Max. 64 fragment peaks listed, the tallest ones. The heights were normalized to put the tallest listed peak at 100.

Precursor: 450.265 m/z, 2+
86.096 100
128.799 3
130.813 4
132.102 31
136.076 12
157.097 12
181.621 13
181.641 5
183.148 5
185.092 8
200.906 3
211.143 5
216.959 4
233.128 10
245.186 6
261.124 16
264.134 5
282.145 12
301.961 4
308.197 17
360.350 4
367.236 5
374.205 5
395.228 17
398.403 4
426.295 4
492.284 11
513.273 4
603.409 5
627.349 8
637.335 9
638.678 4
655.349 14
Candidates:
1. SPPLPYLL (prob. 99%)
Modified residues: none
Chemical formula: C45H70N8O11
Share of listed intensity explained: 83%
Precursor neutral mass: 898.515 Da
Cleavage: one end was not made by the enzyme
Order taken from the database: S1-P2
What each peak is: 132.102: y1; 245.186: y2; 185.092: b2; 282.145: b3; 395.228: b4; 492.284: b5; 655.349: b6; 264.134: b3-18; 637.335: b6-18; 157.097: a2; 367.236: a4; 627.349: a6; 183.148: internal PL-28; 211.143: internal PL; 233.128: internal PY-28; 261.124: internal PY; 308.197: internal PPL; 374.205: internal LPY; 86.096: immonium L/I; 136.076: immonium Y

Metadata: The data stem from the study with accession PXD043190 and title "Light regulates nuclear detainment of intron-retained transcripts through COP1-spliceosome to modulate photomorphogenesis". The sample derives from Arabidopsis thaliana. Sample conditions: genotype: DCS1 overexpression (YFP tag); treatment: immunoprecipitation bait DCS1 (YFP tag). The proteins had been digested by trypsin. Mass spectrometer Orbitrap Fusion, fragmentation HCD.